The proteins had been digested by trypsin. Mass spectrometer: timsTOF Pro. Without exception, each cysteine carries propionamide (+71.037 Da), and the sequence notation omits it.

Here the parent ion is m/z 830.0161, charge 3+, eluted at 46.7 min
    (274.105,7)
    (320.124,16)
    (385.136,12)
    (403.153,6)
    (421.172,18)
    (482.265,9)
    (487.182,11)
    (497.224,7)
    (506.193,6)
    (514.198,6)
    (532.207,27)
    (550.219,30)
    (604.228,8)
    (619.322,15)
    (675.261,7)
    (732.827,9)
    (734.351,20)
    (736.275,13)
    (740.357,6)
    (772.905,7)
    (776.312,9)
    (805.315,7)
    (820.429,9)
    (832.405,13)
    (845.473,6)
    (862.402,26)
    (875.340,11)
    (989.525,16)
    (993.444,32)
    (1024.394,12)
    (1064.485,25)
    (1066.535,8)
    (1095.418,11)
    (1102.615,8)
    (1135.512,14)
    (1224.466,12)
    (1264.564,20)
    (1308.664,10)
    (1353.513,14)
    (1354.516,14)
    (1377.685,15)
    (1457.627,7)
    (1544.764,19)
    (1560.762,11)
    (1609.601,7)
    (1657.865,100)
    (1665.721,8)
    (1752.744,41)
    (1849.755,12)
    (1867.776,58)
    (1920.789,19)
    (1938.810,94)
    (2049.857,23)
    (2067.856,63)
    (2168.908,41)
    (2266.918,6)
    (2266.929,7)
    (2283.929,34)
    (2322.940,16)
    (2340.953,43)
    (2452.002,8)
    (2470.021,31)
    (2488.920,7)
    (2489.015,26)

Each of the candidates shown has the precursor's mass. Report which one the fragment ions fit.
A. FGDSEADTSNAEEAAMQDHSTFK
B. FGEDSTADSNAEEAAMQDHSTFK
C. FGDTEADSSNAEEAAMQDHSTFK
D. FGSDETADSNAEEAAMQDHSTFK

Option C.

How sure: 99%
Fragment annotation: [(274.105, "internal-GDT"), (320.124, "b3+"), (421.172, "b4+"), (482.265, "y4+"), (497.224, "y8++"), (532.207, "b5-H2O+"), (550.219, "b5+"), (619.322, "y5+"), (732.827, "y13++"), (734.351, "y6+"), (736.275, "b7+"), (862.402, "y7+"), (993.444, "y8+"), (1024.394, "b10+"), (1064.485, "y9+"), (1095.418, "b11+"), (1135.512, "y10+"), (1224.466, "b12+"), (1264.564, "y11+"), (1353.513, "b13+"), (1354.516, "b13+ M+1"), (1609.601, "b16-NH3+"), (1665.721, "y15+"), (1752.744, "y16+"), (1849.755, "y17-H2O+"), (1867.776, "y17+"), (1920.789, "y18-H2O+"), (1938.810, "y18+"), (2049.857, "y19-H2O+"), (2067.856, "y19+"), (2168.908, "y20+"), (2266.918, "y21-NH3+"), (2283.929, "y21+"), (2322.940, "y22-H2O+"), (2340.953, "y22+")]